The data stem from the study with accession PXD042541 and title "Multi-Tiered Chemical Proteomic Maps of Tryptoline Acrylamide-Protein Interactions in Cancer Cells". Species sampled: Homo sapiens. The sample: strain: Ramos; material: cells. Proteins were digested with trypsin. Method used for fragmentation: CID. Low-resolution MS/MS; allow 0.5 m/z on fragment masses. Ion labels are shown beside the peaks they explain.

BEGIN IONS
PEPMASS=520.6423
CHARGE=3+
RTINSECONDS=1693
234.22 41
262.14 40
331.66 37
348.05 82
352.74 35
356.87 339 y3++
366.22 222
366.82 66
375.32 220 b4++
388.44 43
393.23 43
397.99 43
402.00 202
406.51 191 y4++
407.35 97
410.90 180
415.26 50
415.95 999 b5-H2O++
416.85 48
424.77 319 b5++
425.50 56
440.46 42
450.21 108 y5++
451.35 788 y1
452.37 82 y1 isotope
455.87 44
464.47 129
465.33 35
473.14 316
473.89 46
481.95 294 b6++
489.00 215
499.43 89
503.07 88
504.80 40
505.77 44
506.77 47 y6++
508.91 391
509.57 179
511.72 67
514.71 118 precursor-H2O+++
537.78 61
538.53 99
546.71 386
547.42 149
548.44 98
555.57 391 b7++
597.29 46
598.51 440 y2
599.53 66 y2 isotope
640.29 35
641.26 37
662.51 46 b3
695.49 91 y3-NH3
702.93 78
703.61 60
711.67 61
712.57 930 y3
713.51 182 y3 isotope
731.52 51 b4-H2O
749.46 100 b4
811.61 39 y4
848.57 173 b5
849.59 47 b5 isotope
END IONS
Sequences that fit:
* DK(+304.21)NSVNFK(+304.21) - high, 99%
Modifications: a TMTpro tag on K2 and a TMTpro tag on K8
Molecular formula: C57[13C]14H116N14[15N]4O20
Error: +5.5 ppm
Intensity explained: 60%
Bonds covered: 6 of 7
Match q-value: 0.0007
Protein: X-ray repair cross-complementing protein 6 (XRCC6, P12956)
Organism: Homo sapiens
Neutral mass: 1558.905 Da